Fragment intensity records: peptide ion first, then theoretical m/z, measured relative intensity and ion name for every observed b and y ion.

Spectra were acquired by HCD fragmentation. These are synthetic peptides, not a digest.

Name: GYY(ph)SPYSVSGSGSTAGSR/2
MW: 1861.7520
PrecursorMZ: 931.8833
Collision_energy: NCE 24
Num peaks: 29
175.119 4 y_1+
262.151 1 y_2+
319.172 8 y_3+
390.210 6 y_4+
464.122 39 b_3+
491.257 5 y_5+
551.154 47 b_4+
578.289 2 y_6+
635.311 12 y_7+
648.207 2 b_5+
656.810 18 y_14++
700.326 12 y_15++
722.343 8 y_8+
779.364 22 y_9+
811.270 24 b_6+
821.841 10 y_16++
866.396 100 y_10+
898.302 10 b_7+
965.465 26 y_11+
997.370 30 b_8+
1052.497 49 y_12+
1084.402 7 b_9+
1141.424 2 b_10+
1215.560 5 y_13+
1228.456 1 b_11+
1312.613 65 y_14+
1372.509 2 b_13+
1399.645 24 y_15+
1473.557 1 b_14+

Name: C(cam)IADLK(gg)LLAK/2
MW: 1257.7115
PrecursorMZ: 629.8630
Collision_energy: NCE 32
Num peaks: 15
147.113 8 y_1+
218.150 13 y_2+
274.122 29 b_2+
331.234 8 y_3+
345.159 8 b_3+
400.274 1 y_6++
444.318 13 y_4+
460.186 9 b_4+
493.306 1 y_8++
549.848 1 y_9++
686.456 14 y_5+
799.540 15 y_6+
914.567 30 y_7+
985.604 100 y_8+
1098.688 5 y_9+

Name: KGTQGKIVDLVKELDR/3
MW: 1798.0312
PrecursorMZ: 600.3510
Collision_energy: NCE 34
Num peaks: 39
175.119 41 y_1+
186.124 10 b_2+
287.171 2 b_3+
290.146 4 y_2+
330.687 15 y_5++
357.219 5 b_7++
380.222 4 y_6++
403.230 16 y_3+
406.753 5 b_8++
415.230 4 b_4+
436.764 10 y_7++
464.267 12 b_9++
472.251 4 b_5+
494.277 6 y_8++
520.809 7 b_10++
532.273 44 y_4+
543.811 6 y_9++
570.343 2 b_11++
600.346 100 b_6+
634.390 1 b_12++
660.367 68 y_5+
664.401 3 y_11++
692.912 8 y_12++
698.912 2 b_13++
713.430 7 b_7+
756.941 2 y_13++
759.436 25 y_6+
807.465 3 y_14++
812.499 6 b_8+
812.967 2 b_15++
835.975 11 y_15++
872.520 12 y_7+
927.526 9 b_9+
987.547 19 y_8+
1040.610 5 b_10+
1086.615 11 y_9+
1139.678 5 b_11+
1199.699 5 y_10+
1384.816 1 y_12+

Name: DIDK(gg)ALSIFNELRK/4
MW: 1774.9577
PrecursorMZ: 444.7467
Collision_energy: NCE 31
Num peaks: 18
147.113 15 y_1+
229.118 24 b_2+
293.645 5 b_4++
344.145 8 b_3+
403.730 53 y_6++
416.298 15 y_3+
460.272 25 y_7++
478.281 4 y_11+++
503.788 100 y_8++
516.623 4 y_12+++
545.341 19 y_4+
560.330 34 y_9++
595.848 27 y_10++
657.320 19 b_5+
659.383 53 y_5+
806.452 83 y_6+
919.536 10 y_7+
1006.568 17 y_8+

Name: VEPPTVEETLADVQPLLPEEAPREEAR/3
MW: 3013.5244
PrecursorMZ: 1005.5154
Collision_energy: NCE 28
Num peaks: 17
229.118 57 b_2+
246.156 29 y_2+
524.271 14 b_5+
592.289 43 y_10++
753.899 43 y_13++
817.928 14 y_14++
867.463 100 y_15++
924.976 43 y_16++
960.495 71 y_17++
1017.037 29 y_18++
1067.561 29 y_19++
1132.082 29 y_20++
1196.603 57 y_21++
1246.137 29 y_22++
1296.654 29 y_11+
1345.188 57 y_24++
1393.714 57 y_25++

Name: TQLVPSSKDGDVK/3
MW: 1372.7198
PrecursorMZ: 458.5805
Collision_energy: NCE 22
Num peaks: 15
147.113 4 y_1+
230.114 53 b_2+
246.181 45 y_2+
343.198 16 b_3+
418.230 2 y_4+
442.266 10 b_4+
466.738 100 y_9++
516.272 27 y_10++
533.257 2 y_5+
564.780 12 b_11++
572.814 100 y_11++
636.843 9 y_12++
748.384 1 y_7+
835.416 2 y_8+
932.468 21 y_9+